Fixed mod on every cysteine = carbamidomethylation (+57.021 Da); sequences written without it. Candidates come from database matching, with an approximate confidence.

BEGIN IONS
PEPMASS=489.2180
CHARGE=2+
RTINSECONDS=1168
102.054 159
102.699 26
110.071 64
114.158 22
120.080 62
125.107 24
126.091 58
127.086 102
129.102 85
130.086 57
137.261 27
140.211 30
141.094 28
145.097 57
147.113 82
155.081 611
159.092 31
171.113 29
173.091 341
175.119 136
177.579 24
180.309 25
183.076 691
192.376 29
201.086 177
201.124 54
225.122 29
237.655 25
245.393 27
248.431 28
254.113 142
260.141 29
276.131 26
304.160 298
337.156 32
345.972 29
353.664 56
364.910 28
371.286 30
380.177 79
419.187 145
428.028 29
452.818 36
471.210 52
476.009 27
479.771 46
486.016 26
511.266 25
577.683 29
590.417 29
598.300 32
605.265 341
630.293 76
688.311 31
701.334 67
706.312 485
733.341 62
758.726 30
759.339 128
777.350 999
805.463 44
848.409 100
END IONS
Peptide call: (ac)-SAATWDER 99%
Precursor error: -3.7 ppm; Matched intensity: 63%; Organism: Homo sapiens; Measured neutral mass: 976.421 Da; Order not shown by the fragments: S1-A2
Fragment ions: 777.350 y6 | 183.076 b2-H2O | 706.312 y5 | 605.265 y4 | 173.091 a2 | 304.160 y2 | 201.086 b2 | 102.054 a1 | 419.187 y3 | 254.113 b3-H2O | 175.119 y1 | 759.339 y6-H2O | 380.177 y6-H2O 2+ | 353.664 y5 2+ | 159.092 W immonium

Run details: Species: Homo sapiens. For digestion, trypsin was used. Fragmentation type: HCD.